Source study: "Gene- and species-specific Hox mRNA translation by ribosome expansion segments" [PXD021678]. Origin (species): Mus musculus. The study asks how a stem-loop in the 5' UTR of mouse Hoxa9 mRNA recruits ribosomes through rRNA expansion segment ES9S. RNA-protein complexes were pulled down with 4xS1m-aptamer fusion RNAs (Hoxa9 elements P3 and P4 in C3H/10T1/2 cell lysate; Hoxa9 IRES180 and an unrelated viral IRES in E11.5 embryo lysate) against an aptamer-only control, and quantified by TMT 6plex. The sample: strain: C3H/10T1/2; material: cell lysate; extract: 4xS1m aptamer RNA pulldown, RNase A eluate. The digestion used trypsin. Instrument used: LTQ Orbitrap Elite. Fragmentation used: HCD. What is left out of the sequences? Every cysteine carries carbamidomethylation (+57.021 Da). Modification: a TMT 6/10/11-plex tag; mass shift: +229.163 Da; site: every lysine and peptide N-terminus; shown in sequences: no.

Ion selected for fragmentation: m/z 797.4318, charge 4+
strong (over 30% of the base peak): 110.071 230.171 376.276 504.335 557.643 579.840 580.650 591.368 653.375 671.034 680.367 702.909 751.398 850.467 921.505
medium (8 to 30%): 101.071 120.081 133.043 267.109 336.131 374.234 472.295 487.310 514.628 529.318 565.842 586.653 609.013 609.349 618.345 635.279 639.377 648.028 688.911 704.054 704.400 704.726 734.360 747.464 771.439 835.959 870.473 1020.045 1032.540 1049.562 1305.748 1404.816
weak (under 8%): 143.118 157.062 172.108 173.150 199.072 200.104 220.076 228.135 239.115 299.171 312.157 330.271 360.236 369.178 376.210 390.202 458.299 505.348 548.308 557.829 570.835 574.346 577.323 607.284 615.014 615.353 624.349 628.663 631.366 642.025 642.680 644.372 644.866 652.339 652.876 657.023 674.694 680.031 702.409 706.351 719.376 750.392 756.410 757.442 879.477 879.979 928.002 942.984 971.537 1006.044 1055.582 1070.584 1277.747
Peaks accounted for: none
Proposed sequence: unassigned
Observed mass: 3185.698 Da